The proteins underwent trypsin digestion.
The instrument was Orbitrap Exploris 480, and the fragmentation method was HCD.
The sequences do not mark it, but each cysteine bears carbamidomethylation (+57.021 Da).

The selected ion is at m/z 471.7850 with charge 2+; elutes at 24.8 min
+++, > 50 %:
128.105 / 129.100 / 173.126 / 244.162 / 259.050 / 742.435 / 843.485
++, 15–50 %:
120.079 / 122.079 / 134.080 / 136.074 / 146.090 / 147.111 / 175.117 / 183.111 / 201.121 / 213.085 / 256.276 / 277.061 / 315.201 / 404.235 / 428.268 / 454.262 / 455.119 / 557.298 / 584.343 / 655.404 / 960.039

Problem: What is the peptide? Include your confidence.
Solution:
* VTSGGIIAPK - 0.99

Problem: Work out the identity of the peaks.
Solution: {"173.126": "a2", "129.100": "y1-H2O", "742.435": "y8", "244.162": "y2", "843.485": "y9", "655.404": "y7", "315.201": "y3", "201.121": "b2", "147.111": "y1", "183.111": "b2-H2O"}

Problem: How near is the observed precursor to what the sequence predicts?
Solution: Error +0.9 ppm vs. calculated m/z 471.7846.

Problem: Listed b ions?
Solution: b2.

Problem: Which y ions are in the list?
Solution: y1, y2, y3, y7, y8 and y9.